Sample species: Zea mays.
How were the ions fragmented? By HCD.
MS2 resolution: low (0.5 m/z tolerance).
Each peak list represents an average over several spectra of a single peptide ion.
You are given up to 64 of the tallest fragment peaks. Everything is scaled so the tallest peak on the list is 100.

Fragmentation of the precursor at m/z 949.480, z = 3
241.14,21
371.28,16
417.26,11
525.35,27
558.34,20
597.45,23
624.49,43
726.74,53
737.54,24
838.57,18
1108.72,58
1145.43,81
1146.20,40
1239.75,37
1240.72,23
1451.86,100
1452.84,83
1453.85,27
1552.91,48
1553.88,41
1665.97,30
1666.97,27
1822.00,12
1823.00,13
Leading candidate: GEEEIPDGVVGVITPDMPDVLSHVSVR (good)
Calculated monoisotopic mass: 2845.4168 Da
Matched intensity: 77%
Cleavages seen: 8 of 26
Order not shown by the fragments: G1-I5, P6-V10, G11-V12, P15-D16, P18-S22, H23-R27
Labelled peaks: 417.26 a4+; 558.34 b5+; 597.45 y5+; 726.74 y13++; 838.57 y24-H2O+++; 1108.72 y10+; 1145.43 y22++; 1239.75 y11+; 1240.72 y11+ iso1; 1451.86 y13+; 1452.84 y13+ iso1; 1552.91 y14+; 1553.88 y14+ iso1; 1665.97 y15+; 1666.97 y15+ iso1; 1822.00 y17+; 1823.00 y17+ iso1